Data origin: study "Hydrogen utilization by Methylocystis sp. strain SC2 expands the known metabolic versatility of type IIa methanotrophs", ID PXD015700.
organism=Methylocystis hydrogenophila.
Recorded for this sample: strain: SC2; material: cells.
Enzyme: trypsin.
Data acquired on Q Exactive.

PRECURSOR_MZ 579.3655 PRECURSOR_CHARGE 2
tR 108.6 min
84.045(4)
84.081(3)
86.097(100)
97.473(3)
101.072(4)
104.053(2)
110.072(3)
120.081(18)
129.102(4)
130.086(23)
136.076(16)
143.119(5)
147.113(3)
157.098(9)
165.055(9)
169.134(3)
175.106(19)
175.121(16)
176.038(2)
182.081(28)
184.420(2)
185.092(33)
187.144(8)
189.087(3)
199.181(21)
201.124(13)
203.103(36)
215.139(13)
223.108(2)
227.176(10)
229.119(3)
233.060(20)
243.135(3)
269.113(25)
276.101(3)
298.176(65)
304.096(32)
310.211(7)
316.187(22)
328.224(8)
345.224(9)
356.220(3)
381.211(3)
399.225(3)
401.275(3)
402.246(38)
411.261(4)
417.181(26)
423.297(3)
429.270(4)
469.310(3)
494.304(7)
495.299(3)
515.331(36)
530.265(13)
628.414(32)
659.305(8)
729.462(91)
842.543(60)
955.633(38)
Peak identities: 175.121 -> y(1) | 345.224 -> y(3) | 402.246 -> y(4) | 515.331 -> y(5) | 628.414 -> y(6) | 729.462 -> y(7) | 842.543 -> y(8) | 955.633 -> y(9) | 203.103 -> b(2) | 316.187 -> b(3) | 429.270 -> b(4) | 469.310 -> y(9)-H2O++ | 185.092 -> b(2)-H2O | 298.176 -> b(3)-H2O | 411.261 -> b(4)-H2O | 175.106 -> a(2) | 401.275 -> a(4) | 187.144 -> int(TL-CO) | 199.181 -> int(LL-CO) | 215.139 -> int(TL) | 227.176 -> int(LL) | 310.211 -> int(TLL-H2O) | 328.224 -> int(TLL) | 86.097 -> immonium L/I
Putative peptide: TTLLTILGGLR (99%)
Chemical formula: C52H96N14O15
Precursor mass error: -1.3 ppm
Explained intensity: 68%
Stretches of unproven order: G9-L10